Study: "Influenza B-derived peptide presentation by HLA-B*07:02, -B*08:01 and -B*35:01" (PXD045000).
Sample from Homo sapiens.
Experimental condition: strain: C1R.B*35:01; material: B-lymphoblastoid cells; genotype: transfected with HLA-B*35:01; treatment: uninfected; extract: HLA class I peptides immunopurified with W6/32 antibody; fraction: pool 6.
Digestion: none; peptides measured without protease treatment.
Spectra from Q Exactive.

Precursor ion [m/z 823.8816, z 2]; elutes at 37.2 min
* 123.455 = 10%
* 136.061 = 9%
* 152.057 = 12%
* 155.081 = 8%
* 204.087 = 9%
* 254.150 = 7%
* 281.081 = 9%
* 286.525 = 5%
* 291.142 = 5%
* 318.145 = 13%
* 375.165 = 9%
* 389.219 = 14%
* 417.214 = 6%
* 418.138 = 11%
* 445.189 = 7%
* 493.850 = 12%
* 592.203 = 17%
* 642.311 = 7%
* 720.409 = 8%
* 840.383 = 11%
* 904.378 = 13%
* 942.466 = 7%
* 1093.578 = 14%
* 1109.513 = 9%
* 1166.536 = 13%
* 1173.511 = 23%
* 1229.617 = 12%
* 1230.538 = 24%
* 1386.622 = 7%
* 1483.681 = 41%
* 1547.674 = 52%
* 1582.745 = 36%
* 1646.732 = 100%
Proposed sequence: VPGYGPTAGAAISSHM[+15.9949]D
How sure: 0.99
Formula: C70H107N19O25S | Monoisotopic mass: 1645.7406 Da | Mass error: +4.9 ppm | Bonds covered: 9 of 16 | Source protein: Aldehyde dehydrogenase 1A1 (ALDH1A1, P00352) | Species: Homo sapiens | Stretches of unproven order: P2-G3, P6-A8, G9-A11, M16-D17
Fragment annotation: 281.081 y2; 418.138 y3; 592.203 y5; 904.378 y9; 1173.511 y12; 1230.538 y13; 1547.674 y16; 254.150 b3; 417.214 b4; 942.466 b11; 1229.617 b14; 840.383 y9-CH4SO; 1109.513 y12-CH4SO; 1166.536 y13-CH4SO; 1386.622 y15-CH4SO; 1483.681 y16-CH4SO; 389.219 a4; 318.145 internal-PGY; 375.165 internal-PGYG